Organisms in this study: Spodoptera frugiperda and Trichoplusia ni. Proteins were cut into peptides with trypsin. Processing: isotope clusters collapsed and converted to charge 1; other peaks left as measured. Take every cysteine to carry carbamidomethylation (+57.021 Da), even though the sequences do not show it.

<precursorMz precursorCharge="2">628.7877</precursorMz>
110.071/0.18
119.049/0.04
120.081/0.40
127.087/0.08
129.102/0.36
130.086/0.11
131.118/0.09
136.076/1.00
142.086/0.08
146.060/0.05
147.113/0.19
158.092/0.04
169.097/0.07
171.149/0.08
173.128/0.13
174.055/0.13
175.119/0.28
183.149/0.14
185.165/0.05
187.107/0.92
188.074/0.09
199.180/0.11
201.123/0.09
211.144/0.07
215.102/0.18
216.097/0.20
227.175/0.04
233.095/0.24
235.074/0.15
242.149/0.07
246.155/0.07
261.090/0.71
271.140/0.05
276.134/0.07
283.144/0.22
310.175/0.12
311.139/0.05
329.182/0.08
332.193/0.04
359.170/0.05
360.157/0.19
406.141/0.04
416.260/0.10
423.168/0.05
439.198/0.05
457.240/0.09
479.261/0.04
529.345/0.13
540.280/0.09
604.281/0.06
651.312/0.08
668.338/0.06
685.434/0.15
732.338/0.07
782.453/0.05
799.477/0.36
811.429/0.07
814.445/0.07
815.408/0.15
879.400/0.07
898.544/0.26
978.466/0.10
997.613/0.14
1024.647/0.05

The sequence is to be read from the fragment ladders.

The precursor at m/z 628.7877 with charge 2+ has a neutral mass of 1255.561 Da.

y ions: C-terminus first, starting mass water plus a proton (19.018):
y1 147.113: +128.095 = K
y2 310.175: +163.062 = Y
y3 457.240: +147.065 = F
y4 604.281: +147.041 = M(+15.99)
y5 732.338: +128.057 = Q
y6 879.400: +147.062 = F
The gap from the last y ion to the whole peptide (MH+) is 377.17, which corresponds to an open gap

These singly charged ions give only part of the sequence: (377.17 Da)FQM[Oxidation]FYK.

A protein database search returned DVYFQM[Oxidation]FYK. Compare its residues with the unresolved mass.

Gap 377.17 -> DVY (377.159)
Its calculated mass is 1255.558 Da, and the precursor gives 1255.561.

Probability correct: 99%
Fragment annotation: 147.113 (y1 +K), 310.175 (y2 +Y), 457.240 (y3 +F), 604.281 (y4 +M[Oxidation]), 732.338 (y5 +Q), 879.400 (y6 +F), 215.102 (b2 +DV), 129.102 (y1-H2O), 130.086 (y1-NH3), 540.280 (y4-CH4SO), 668.338 (y5-CH4SO), 815.408 (y6-CH4SO), 978.466 (y7-CH4SO), 360.157 (b3-H2O), 187.107 (a2), 423.168 (int FQM[Oxidation]), 439.198 (int YFQ), 120.081 (immonium F), 136.076 (immonium Y)